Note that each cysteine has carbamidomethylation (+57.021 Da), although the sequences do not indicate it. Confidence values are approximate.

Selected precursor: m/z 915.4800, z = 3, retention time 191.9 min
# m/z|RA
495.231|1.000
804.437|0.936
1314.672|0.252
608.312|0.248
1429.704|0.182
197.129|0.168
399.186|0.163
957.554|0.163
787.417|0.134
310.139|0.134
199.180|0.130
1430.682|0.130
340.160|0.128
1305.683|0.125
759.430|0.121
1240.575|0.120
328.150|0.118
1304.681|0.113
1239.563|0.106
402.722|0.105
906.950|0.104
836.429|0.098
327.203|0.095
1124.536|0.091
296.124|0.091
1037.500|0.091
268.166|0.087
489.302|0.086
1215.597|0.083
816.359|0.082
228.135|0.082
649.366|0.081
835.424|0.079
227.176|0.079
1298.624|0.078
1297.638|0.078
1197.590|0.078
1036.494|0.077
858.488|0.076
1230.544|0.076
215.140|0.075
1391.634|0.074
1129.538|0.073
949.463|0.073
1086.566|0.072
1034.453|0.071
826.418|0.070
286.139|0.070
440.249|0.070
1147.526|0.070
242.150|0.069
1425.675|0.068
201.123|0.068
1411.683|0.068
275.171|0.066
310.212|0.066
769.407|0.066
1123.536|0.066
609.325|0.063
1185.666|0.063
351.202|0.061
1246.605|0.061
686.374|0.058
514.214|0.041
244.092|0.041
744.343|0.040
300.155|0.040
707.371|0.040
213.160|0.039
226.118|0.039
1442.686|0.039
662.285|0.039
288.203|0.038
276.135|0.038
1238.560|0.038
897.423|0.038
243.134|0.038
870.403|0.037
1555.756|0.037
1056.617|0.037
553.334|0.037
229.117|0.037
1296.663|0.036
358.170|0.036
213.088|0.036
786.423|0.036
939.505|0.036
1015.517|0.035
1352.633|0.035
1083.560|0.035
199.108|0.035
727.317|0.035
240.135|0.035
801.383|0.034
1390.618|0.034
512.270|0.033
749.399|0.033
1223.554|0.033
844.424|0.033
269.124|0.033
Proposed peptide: LATATLDTGLEEVDPTEALPVLPGNAH, 90%
Mass error: +9.7 ppm; Protein match: Protein mono-ADP-ribosyltransferase PARP10 (PARP10, Q53GL7); Neutral mass: 2743.418 Da; Residues the ladder does not order: L1-D7, G9-E11, P15-L19, P23-H27
Fragment ions:
m/z 495.23: y5
m/z 608.31: y6
m/z 707.37: y7
m/z 804.44: y8
m/z 402.72: y8++
m/z 686.37: b7
m/z 787.42: b8
m/z 1086.57: b11
m/z 1215.60: b12
m/z 1314.67: b13
m/z 1429.70: b14
m/z 268.17: b3-H2O
m/z 440.25: b5-H2O
m/z 553.33: b6-H2O
m/z 769.41: b8-H2O
m/z 826.42: b9-H2O
m/z 939.51: b10-H2O
m/z 1197.59: b12-H2O
m/z 1296.66: b13-H2O
m/z 1411.68: b14-H2O
m/z 269.12: internal-PGN
m/z 300.16: internal-GLE
m/z 310.14: internal-PTE-H2O
m/z 310.21: internal-LPV
m/z 328.15: internal-PTE
m/z 340.16: internal-PGNA
m/z 399.19: internal-PTEA
m/z 512.27: internal-PTEAL
m/z 609.33: internal-PTEALP

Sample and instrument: Sampled organism(s): Homo sapiens. The study asks which proteins and pathways depend on ARID1A status in ovarian clear cell carcinoma cell lines. ARID1A wild-type OVCA429 cells with or without CRISPR knockout of ARID1A, and ARID1A-mutant OVISE cells with or without doxycycline-induced wild-type ARID1A expression, were compared by label-free proteomics in biological triplicates. Ion dissociation was performed by HCD.